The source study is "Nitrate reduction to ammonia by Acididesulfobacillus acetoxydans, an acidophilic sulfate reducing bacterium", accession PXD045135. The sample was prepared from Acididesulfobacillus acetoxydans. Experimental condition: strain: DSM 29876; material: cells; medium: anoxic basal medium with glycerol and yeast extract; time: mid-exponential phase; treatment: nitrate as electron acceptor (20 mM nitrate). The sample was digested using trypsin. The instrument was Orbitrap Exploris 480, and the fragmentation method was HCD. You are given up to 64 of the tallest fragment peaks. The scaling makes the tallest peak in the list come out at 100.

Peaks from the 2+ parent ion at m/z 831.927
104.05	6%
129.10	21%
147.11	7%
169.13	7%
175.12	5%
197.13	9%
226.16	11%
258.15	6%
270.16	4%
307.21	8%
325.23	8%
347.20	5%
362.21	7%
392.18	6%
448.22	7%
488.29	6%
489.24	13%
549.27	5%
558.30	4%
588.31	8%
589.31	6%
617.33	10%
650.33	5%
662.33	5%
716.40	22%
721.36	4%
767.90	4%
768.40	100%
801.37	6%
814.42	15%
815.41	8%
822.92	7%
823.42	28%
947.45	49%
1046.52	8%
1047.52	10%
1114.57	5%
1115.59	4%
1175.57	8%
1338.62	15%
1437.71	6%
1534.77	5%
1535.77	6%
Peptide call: KPVYEVPEATMAAEK, very strong
Chemical formula: C74H119N17O24S; Matched intensity: 63%; Cleavages seen: 11 of 14; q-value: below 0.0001; Protein: UvrABC system protein B (uvrB, A0A8S0XAC8); Location: 588-602; Organism: Acididesulfobacillus acetoxydans; Measured neutral mass: 1661.839 Da
Annotated peaks: {"104.05": "imm. M", "129.10": "y1-H2O", "147.11": "y1", "169.13": "int. PV-CO", "197.13": "int. PV", "226.16": "b2", "258.15": "y2-H2O", "307.21": "b3-H2O", "325.23": "b3", "347.20": "y3", "392.18": "int. VYE", "488.29": "b4", "489.24": "int. PVYE", "549.27": "y5", "617.33": "b5", "650.33": "y6", "716.40": "b6", "721.36": "y7", "822.92": "p-H2O++", "823.42": "p-NH3++", "947.45": "y9", "1046.52": "y10", "1047.52": "y10 iso1", "1114.57": "b10", "1175.57": "y11", "1338.62": "y12", "1437.71": "y13", "1534.77": "y14", "1535.77": "y14 iso1"}